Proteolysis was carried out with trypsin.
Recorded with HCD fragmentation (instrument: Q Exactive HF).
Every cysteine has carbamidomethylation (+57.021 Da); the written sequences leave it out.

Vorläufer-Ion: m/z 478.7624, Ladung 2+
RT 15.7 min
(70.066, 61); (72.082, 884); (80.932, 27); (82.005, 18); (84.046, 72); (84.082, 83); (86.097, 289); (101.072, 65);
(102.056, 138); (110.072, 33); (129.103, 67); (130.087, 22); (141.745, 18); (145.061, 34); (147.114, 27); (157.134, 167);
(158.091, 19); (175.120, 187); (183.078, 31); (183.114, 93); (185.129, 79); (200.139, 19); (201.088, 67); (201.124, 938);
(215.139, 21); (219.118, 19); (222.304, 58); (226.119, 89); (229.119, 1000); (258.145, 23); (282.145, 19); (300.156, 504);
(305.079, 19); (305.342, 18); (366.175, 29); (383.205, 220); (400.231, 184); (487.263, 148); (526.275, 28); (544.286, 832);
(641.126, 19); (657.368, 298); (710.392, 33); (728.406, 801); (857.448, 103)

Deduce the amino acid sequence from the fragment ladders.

The uncharged mass of the precursor at m/z 478.7624 (2+) is 955.510 Da.

Start at 19.018 (water plus a proton) and follow the y series from the C-terminus:
y1 175.120: +156.102 = R
y3 400.231: +225.111 = a gap that fits P + Q (order open)
y4 487.263: +87.032 = S
y5 544.286: +57.023 = G
y6 657.368: +113.082 = L/I
y7 728.406: +71.038 = A
y8 857.448: +129.042 = E
The last y ion falls 99.07 short of MH+, which corresponds to V

b series, N-terminal end first, starting from the mass of a proton (1.007):
b2 229.119: +228.112 = a gap that fits D + L/I, or E + V, or M + P (order open)
b3 300.156: +71.037 = A

From these steps alone: VEALGS[225.111]R. L is written for L/I.

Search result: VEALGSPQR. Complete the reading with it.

PQ weighs 225.111, for the gap of 225.111.
Whole peptide: calculated 955.509 Da, measured 955.510.

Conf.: secure
Marked peaks: 70.066 immonium P | 72.082 immonium V | 84.046 immonium E-H2O | 86.097 immonium L/I | 101.072 immonium Q | 102.056 immonium E | 145.061 int(GS) | 157.134 int(AL-CO) | 158.091 y1-NH3 | 175.120 y1 | 183.078 int(EA-H2O) | 185.129 int(AL) | 201.088 int(EA) | 201.124 a2 | 226.119 int(PQ) | 229.119 b2 | 258.145 int(LGS) | 282.145 b3-H2O | 300.156 b3 | 383.205 y3-NH3 | 400.231 y3 | 487.263 y4 | 526.275 y5-H2O | 544.286 y5 | 657.368 y6 | 710.392 y7-H2O | 728.406 y7 | 857.448 y8